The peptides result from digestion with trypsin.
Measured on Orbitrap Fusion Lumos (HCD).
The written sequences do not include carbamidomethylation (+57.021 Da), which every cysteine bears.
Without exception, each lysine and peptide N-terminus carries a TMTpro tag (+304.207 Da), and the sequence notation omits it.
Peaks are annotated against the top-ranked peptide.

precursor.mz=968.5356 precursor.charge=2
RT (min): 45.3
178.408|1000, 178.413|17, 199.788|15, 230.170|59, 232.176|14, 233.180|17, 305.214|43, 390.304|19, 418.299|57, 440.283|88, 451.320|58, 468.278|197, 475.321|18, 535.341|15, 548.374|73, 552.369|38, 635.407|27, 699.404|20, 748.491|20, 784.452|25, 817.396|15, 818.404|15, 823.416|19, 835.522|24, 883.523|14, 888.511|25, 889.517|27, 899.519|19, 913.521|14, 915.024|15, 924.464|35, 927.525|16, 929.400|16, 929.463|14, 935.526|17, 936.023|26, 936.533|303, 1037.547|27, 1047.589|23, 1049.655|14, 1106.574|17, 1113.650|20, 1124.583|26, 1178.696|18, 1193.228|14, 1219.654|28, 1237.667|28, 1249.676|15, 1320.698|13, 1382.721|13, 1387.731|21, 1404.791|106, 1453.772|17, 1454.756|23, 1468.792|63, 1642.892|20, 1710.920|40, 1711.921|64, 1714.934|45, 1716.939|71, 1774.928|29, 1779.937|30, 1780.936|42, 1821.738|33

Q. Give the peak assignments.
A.
936.533  p-CH4SO²⁺
468.278  b1
1404.791  y10-CH4SO
440.283  a1
1468.792  y10
451.320  y1
305.214  intact tag
552.369  y2
924.464  b5
1219.654  b8-H2O
1237.667  b8
635.407  y3-CH4SO
1037.547  b6
1124.583  b7
835.522  y5-CH4SO
748.491  y4-CH4SO
699.404  y3
1113.650  y7
823.416  b4
899.519  y5
1178.696  y8-CH4SO
1106.574  b7-H2O
535.341  y2-NH3
1049.655  y7-CH4SO
1320.698  b9-CH4SO

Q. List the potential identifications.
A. YPEETLSLM(+15.99)TK
Probability: 99%